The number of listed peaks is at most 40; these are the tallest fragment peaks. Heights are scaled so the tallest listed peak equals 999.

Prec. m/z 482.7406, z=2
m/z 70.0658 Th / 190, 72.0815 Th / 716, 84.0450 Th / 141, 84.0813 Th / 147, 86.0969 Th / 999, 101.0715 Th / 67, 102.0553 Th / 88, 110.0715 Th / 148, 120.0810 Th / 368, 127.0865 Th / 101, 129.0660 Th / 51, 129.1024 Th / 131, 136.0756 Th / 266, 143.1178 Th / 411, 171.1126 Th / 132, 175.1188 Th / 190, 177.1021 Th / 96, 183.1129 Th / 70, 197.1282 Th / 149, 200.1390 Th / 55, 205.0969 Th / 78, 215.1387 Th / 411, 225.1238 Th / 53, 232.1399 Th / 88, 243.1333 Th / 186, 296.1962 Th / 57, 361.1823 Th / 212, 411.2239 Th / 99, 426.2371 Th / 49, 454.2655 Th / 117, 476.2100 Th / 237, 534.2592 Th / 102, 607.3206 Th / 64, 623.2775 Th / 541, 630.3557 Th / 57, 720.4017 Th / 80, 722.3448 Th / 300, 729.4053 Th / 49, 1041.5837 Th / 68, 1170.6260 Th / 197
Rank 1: ELVFDEGR (firm, 99%)
Mass error: +0.5 ppm | Bonds covered: 6 of 7 | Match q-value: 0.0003 | Measured neutral mass: 963.467 Da | Stretches of unproven order: E1-L2
Interpreted peaks: 86.10: imm. L/I; 72.08: imm. V; 623.28: y5; 215.14: a2; 120.08: imm. F; 722.34: y6; 476.21: y4; 361.18: y3; 175.12: y1; 243.13: b2; 84.05: imm. E-H2O; 232.14: y2; 102.06: a1; 225.12: b2-H2O

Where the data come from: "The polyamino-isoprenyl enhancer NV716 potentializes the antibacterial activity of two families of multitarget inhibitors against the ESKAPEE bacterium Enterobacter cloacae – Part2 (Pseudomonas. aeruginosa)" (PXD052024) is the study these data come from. Source organism: Pseudomonas aeruginosa BWHPSA046. Conditions of this sample: strain: PAO1; material: total cell lysate; extract: streptavidin enrichment of desthiobiotin-clicked proteins. Proteins were subjected to digestion with trypsin. Instrument used: Q Exactive Plus. Note that fragments of known charge are reported as if singly charged.